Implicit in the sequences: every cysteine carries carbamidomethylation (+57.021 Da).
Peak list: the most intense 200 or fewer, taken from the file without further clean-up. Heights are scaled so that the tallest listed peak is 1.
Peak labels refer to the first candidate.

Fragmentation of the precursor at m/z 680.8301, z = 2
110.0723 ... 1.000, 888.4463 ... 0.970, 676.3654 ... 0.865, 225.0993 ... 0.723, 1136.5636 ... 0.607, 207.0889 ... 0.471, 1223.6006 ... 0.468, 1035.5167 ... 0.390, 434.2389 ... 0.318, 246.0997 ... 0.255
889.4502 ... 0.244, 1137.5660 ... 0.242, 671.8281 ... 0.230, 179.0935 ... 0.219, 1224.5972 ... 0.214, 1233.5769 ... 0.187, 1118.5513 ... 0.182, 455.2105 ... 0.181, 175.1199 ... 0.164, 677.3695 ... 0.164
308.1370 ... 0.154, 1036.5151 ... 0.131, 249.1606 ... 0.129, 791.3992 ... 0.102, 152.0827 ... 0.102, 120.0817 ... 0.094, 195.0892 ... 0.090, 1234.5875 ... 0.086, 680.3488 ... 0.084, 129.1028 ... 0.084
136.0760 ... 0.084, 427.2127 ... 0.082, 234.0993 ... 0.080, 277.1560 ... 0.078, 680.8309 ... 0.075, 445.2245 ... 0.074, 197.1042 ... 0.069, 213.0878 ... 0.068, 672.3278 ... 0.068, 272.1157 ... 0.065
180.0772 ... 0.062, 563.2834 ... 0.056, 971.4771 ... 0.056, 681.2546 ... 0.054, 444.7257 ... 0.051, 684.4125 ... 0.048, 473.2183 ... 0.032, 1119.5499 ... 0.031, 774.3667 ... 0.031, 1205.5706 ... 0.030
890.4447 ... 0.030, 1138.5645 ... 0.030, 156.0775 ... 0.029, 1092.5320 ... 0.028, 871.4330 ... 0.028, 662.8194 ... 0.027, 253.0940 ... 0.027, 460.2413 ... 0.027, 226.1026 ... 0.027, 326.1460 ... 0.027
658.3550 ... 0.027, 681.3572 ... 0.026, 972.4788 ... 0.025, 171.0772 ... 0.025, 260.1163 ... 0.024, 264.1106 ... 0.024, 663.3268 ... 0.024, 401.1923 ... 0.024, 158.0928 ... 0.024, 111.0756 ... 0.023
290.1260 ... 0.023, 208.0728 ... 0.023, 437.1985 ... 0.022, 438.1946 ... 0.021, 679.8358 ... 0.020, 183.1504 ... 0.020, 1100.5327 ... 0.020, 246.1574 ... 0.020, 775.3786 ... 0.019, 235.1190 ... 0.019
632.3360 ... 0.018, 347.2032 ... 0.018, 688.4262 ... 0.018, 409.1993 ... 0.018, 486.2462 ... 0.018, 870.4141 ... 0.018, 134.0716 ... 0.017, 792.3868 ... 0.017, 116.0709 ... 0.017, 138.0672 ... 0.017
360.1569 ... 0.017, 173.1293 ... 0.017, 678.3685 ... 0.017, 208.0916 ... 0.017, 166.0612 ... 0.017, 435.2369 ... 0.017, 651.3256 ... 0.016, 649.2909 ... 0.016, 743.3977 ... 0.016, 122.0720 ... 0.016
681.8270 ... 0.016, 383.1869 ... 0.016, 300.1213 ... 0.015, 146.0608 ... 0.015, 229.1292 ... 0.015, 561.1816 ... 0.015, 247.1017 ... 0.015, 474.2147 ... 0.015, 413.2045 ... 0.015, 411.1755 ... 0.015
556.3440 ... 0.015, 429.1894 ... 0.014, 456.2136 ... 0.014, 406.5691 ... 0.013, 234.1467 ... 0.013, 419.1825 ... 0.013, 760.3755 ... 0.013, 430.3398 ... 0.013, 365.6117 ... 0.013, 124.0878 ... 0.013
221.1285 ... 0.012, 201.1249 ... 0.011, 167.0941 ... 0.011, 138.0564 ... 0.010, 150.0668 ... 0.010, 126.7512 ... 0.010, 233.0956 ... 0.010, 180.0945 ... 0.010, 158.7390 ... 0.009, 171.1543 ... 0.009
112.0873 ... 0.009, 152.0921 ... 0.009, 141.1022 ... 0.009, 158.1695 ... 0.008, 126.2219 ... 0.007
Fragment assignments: 110.07 is imm(H) | 111.08 is imm(H) 13C | 112.09 is imm(R-NH3) | 120.08 is imm(F) | 158.09 is y1-NH3 | 175.12 is y1 | 197.10 is a2 | 207.09 is b2-H2O | 208.09 is b2-H2O 13C | 213.09 is int. PD | 225.10 is b2 | 226.10 is b2 13C | 229.13 is y2-NH3 | 246.16 is y2 | 308.14 is b3-H2O | 326.15 is b3 | 347.20 is y3 | 360.16 is int. FPD | 434.24 is y4 | 444.73 is y8²⁺ | 445.22 is a4 | 455.21 is b4-H2O | 456.21 is b4-H2O 13C | 473.22 is b4 | 563.28 is y5 | 658.36 is y6-H2O | 671.83 is precursor-H2O²⁺ | 672.33 is precursor-H2O²⁺ 13C | 676.37 is y6 | 677.37 is y6 13C | 678.37 is y6 13C2 | 680.83 is precursor²⁺ | 774.37 is y7-NH3 | 791.40 is y7 | 888.45 is y8 | 889.45 is y8 13C | 1035.52 is y9 | 1036.52 is y9 13C | 1118.55 is y10-H2O | 1119.55 is y10-H2O 13C | 1136.56 is y10 | 1137.57 is y10 13C | 1138.56 is y10 13C2 | 1223.60 is y11 | 1224.60 is y11 13C
Interpretation: HSTFPDLESTAR - 99%
Mods: none | Elemental formula: C58H89N17O21 | Monoisotopic mass: 1359.6419 Da | Backbone bonds with an ion: 11 of 11

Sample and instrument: The material is from Homo sapiens. Fragmentation was done with HCD.